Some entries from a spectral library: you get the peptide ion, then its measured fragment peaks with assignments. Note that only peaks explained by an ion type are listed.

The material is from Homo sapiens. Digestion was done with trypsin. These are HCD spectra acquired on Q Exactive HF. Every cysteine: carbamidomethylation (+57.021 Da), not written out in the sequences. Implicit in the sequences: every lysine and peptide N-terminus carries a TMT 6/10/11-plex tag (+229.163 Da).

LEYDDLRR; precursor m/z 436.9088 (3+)
112.087 15 imm. R-NH3
136.076 52 imm. Y
157.108 6 y1-H2O
158.092 9 y1-NH3
175.119 77 y1
214.142 14 y3-NH3^2
222.656 100 y3^2
230.170 51 cleaved tag
270.192 9 int LR
280.169 17 y4^2
314.193 20 y2-NH3
315.259 16 a1
343.254 32 b1
419.214 5 y6^2
427.277 15 y3-NH3
444.302 16 y3
472.297 39 b2
542.305 7 y4-NH3
607.365 6 a3
635.359 5 b3
750.387 14 b4
865.413 15 b5
Assignment confidence: 0.99

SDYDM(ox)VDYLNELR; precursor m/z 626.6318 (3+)
136.076 39 imm. Y
158.092 9 y1-NH3
175.119 23 y1
228.134 4 int LN
230.170 7 cleaved tag
244.093 8 int NE
251.103 12 int DY-CO
263.070 6 int DM(ox)
271.176 7 y2-NH3
279.097 7 int DY
288.203 23 y2
317.202 4 b1
357.177 6 int LNE
432.229 39 b2
514.262 6 y4-NH3
531.288 17 y4
567.298 5 a3
595.292 19 b3
644.372 19 y5
710.319 100 b4
793.356 9 b5-CH4SO
807.435 29 y6
857.355 13 b5
922.462 21 y7
1007.452 7 b7-CH4SO
1071.449 3 b7
Assignment confidence: 0.99

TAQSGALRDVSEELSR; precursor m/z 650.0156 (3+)
112.087 23 imm. R-NH3
158.092 41 y1-NH3
175.119 100 y1
230.170 68 cleaved tag
245.124 31 y2-NH3
262.151 12 y2
303.223 13 a1
331.217 19 b1
375.235 39 y3
402.254 27 b2
504.277 29 y4
530.313 25 b3
565.311 25 b9^2
633.321 14 y5
674.367 49 b5
717.410 19 a6
720.352 40 y6
722.884 45 b12^2
745.404 54 b6
787.404 44 b13^2
819.421 41 y7
916.439 12 y8-H2O
934.446 35 y8
1073.521 17 y9-NH3
1401.695 13 y13-NH3
Assignment confidence: 0.99

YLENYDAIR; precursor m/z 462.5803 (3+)
136.076 100 imm. Y
158.092 9 y1-NH3
175.119 35 y1
230.170 54 cleaved tag
271.176 6 y2-NH3
288.203 8 y2
359.240 33 y3
365.238 17 a1
393.233 52 b1
474.267 22 y4
478.322 9 a2
607.365 7 a3
635.360 20 b3
637.330 5 y5
749.403 9 b4
Assignment confidence: 0.99

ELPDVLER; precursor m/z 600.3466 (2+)
112.087 6 imm. R-NH3
158.092 13 y1-NH3
175.119 73 y1
185.165 5 int VL-CO
213.087 21 int PD
213.160 7 int VL
215.139 6 int LE-CO
230.170 35 cleaved tag
243.134 7 int LE
287.135 9 y2-NH3
304.161 7 y2
312.155 23 int PDV
331.217 20 a1
359.212 56 b1
400.219 6 y3-NH3
417.245 5 y3
425.239 8 int LPDV
444.302 12 a2
472.297 35 b2
516.314 61 y4
614.313 4 y5-NH3
684.376 100 b4
728.393 18 y6
755.449 6 a5
783.444 25 b5
841.477 18 y7
896.528 7 b6
Assignment confidence: 0.99

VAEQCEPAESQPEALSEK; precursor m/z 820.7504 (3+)
141.102 40 int PA-CO
169.097 80 int PA
199.108 23 int EP-CO
201.087 15 int AE
227.102 42 int EP
230.170 73 cleaved tag
298.139 100 int EPA
301.243 10 a1
329.238 24 b1
376.275 66 y1
385.171 16 int PAES
400.276 23 b2
505.318 27 y2
529.318 40 b3
592.350 77 y3
657.376 46 b4
705.434 31 y4
776.471 32 y5
789.412 23 a5
817.407 34 b5
905.513 12 y6
918.455 34 a6
946.451 83 b6
1002.566 68 y7
Assignment confidence: 0.99